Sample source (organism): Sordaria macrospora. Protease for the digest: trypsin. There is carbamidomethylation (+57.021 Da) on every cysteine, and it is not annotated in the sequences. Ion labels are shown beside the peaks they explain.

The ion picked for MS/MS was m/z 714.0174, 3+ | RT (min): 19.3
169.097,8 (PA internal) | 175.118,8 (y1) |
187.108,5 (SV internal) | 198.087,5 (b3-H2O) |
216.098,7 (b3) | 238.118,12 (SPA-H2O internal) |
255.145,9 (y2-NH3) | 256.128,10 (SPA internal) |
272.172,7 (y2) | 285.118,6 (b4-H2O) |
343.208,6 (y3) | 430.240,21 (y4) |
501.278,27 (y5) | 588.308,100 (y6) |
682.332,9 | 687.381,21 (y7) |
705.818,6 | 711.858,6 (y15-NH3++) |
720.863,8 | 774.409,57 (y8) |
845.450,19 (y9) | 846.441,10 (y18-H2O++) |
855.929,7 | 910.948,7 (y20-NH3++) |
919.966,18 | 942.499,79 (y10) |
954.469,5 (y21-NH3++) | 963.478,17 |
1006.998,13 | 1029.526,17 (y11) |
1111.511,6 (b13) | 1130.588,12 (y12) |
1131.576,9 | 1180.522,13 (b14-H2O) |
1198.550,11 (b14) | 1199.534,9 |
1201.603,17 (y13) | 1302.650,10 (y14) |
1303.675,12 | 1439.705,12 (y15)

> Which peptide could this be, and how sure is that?
GASSGANGVHTATSPASVSASAPR
Confidence: 99%

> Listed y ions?
y1, y2, y3, y4, y5, y6, y7, y8, y9, y10, y11, y12, y13, y14 and y15.

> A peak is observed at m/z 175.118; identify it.
The signal at m/z 175.118 corresponds to y1, namely the last residue (R), charge 1+.

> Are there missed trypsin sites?
The peptide contains none.